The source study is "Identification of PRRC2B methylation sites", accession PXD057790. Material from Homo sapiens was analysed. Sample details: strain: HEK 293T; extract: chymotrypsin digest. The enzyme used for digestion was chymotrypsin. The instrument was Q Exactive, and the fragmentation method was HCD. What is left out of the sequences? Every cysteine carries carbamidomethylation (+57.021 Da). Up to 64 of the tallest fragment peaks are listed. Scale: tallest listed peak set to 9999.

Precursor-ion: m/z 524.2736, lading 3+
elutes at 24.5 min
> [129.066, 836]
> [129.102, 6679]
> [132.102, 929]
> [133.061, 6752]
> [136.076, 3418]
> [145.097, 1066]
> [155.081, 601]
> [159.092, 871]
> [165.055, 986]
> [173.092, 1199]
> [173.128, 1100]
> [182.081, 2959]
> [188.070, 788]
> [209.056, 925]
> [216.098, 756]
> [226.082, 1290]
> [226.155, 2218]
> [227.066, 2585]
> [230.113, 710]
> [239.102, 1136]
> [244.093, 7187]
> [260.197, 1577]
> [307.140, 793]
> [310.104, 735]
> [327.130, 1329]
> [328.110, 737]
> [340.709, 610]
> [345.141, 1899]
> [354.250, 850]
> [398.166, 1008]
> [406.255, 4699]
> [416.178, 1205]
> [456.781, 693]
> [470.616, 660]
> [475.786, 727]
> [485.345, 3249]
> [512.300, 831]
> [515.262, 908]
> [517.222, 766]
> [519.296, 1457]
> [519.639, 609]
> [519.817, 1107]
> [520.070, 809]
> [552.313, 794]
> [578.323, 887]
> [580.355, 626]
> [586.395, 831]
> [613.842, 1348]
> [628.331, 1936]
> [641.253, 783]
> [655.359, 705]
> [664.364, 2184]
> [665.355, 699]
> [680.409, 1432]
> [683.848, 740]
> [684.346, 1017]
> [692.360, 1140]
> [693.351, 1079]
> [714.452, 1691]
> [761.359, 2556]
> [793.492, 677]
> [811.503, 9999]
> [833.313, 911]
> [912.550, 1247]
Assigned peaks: y8+ at 811.503; b2+ at 244.093; y8++ at 406.255; y4+ at 485.345; b2-NH3+ at 227.066; internal PK at 226.155; y13++ at 664.364; b3+ at 345.141; y7+ at 714.452; y2+ at 260.197; y12++ at 613.842; b3-H2O+ at 327.130; b2-H2O+ at 226.082; y9+ at 912.550; b4+ at 416.178; internal TA at 173.092; internal TA-CO at 145.097; b4-H2O+ at 398.166; y1+ at 132.102; y11++ at 578.323; internal PKK at 354.250; internal GA at 129.066; y10-NH3++ at 512.300; y5+ at 586.395; internal PGATPK at 552.313; b6-H2O+ at 641.253; a2+ at 216.098; b3-NH3+ at 328.110; internal QT at 230.113; y13-H2O++ at 655.359; y9++ at 456.781; y8-H2O+ at 793.492; internal PG at 155.081
Call: DQTADQTPGATPKKL
Confidence: 99%
Not ruled out: nothing close
Monoisotopic mass: 1569.7999 Da; Intensity explained: 56%; Bond coverage: 10 of 14; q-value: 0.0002; From protein: Splicing factor 3B subunit 1 (SF3B1, O75533); Taxon: Homo sapiens